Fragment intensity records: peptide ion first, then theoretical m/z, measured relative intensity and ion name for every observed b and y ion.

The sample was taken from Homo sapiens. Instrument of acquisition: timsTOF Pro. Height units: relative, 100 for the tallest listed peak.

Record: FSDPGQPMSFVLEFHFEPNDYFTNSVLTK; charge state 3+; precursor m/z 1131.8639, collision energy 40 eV
350.135 47 b3
447.187 36 b4
504.209 33 b5
632.267 100 b6
947.393 14 b9
979.968 22 y16++
998.451 29 b17++
1072.567 22 y9
1094.461 16 b10
1161.512 21 b20++
1187.594 5 y10
1193.530 5 b11
1224.099 35 y20++
1301.637 25 y11
1381.662 41 y23++
1517.174 45 b26++
1527.733 41 y13

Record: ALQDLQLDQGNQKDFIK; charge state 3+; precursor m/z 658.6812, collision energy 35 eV
428.214 17 b4
522.292 45 y4
539.288 6 y9++
596.801 30 y10++
653.344 42 y11++
717.373 100 y12++
773.915 39 y13++
778.446 11 y6
831.428 38 y14++
895.458 35 y15++
949.510 26 y8
1077.569 42 y9
1192.596 27 y10
1305.680 33 y11

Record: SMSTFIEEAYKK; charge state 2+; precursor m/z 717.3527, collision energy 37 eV
275.208 81 y2
438.271 56 y3
554.228 53 b5
638.351 51 y5
767.393 100 y6
880.477 42 y7
1027.546 35 y8
1128.594 58 y9
1215.626 60 y10

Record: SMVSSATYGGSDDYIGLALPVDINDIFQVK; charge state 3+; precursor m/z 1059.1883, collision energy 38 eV
246.181 24 y2
318.148 13 b3
374.240 59 y3
492.212 42 b5
521.308 44 y4
563.249 29 b6
644.351 100 y11++
664.297 67 b7
700.893 90 y12++
736.411 42 y13++
827.360 19 b8
863.462 37 y7
878.006 47 y16++
884.382 28 b9
941.403 26 b10
976.546 27 y8
1028.435 60 b11
1091.573 37 y9
1143.462 40 b12
1175.102 40 y22++
1256.634 37 y23++
1287.694 32 y11
1400.778 41 y12
1421.553 32 b14
1471.816 52 y13
1591.658 22 b16
1704.742 39 b17

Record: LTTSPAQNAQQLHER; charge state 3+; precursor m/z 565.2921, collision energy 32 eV
277.656 85 y4++
441.220 96 y3
441.233 60 y7++
554.305 95 y4
562.284 71 y9++
597.802 100 y10++
646.329 57 y11++
682.363 81 y5
689.845 50 y12++
695.857 60 b13++
810.422 87 y6
881.459 52 y7
995.502 64 y8
1123.560 35 y9
1194.597 17 y10
1291.650 42 y11